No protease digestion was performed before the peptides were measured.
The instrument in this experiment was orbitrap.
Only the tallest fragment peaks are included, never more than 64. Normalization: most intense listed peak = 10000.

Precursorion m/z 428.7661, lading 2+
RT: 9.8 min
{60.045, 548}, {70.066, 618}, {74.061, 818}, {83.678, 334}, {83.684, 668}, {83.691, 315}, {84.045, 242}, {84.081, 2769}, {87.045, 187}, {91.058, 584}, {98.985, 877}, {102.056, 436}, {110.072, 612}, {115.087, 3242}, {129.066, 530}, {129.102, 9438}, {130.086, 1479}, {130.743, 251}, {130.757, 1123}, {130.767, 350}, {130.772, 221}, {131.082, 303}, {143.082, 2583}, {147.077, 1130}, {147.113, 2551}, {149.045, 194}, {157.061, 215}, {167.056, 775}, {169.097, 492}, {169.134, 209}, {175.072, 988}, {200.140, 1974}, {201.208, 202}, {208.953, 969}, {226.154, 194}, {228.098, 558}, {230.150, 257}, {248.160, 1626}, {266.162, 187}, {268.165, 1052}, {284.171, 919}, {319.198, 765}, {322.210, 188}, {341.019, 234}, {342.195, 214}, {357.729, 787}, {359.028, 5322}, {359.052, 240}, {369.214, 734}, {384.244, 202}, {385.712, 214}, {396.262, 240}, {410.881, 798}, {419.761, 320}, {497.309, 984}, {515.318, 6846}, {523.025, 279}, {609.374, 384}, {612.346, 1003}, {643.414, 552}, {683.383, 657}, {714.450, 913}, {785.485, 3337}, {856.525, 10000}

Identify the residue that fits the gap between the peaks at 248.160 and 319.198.
For a gap of 71.038, the match is alanine (A), with residue mass 71.037.

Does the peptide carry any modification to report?
The answer is no.

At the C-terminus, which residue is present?
Lysine, written K.

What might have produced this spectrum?
AAAKPVATK [confident]

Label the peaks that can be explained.
y1+ at 147.113; y2+ at 248.160; y3+ at 319.198; y5+ at 515.318; y6+ at 643.414; y6++ at 322.210; y7+ at 714.450; y7++ at 357.729; y8+ at 785.485; b2+ at 143.082; b7+ at 609.374; y1-H2O+ at 129.102; y1-NH3+ at 130.086; y2-H2O+ at 230.150; y5-H2O+ at 497.309; y8-H2O++ at 384.244; a2+ at 115.087; precursor-H2O++ at 419.761; precursor+ at 856.525; PVA internal at 268.165; PVAT internal at 369.214; AKPV internal at 396.262; imm. P at 70.066; imm. T at 74.061; imm. K-NH3 at 84.081

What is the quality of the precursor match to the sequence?
Compared with the calculated m/z (428.7662), the error amounts to -0.2 ppm.